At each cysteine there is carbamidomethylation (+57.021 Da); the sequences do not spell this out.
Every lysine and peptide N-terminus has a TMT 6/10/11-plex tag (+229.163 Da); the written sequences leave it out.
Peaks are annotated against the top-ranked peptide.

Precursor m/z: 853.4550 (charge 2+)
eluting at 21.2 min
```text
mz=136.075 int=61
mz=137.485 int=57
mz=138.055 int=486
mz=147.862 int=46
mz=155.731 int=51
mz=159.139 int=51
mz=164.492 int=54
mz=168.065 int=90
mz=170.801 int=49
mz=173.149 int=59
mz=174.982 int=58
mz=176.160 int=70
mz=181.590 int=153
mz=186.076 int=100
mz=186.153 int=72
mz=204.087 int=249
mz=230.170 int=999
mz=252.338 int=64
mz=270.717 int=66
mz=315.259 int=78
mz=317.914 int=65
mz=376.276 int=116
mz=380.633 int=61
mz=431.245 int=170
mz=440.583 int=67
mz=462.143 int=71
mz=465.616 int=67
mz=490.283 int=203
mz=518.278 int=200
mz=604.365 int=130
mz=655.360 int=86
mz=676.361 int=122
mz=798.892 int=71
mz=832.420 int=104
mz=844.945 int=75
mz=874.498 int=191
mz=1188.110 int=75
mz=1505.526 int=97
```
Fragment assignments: y1 +K (376.28) | y4 +GGN (604.37) | y7 +GNV (874.50) | b2 +SN (431.25) | b3 +S (518.28) | b5 +WQ (832.42) | a3 (490.28) | p-NH3++ (844.95) | intact tag (230.17)
Best hit: SNSWQGNVGGNK [probable, 90%]
PTMs: only the fixed ones | Elemental formula: C67[13C]8H118N20[15N]2O23 | Monoisotopic mass: 1704.8949 Da | Matched intensity: 45% | Bond coverage: 5 of 11 | Neutral mass: 1704.895 Da

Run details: Sample organism: Rattus norvegicus. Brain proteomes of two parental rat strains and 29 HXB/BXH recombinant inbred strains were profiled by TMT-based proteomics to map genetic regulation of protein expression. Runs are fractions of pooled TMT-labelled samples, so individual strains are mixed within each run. Experimental condition: material: whole brain. Proteolytic enzyme: trypsin. Instrument: Orbitrap Fusion (fragmentation by HCD).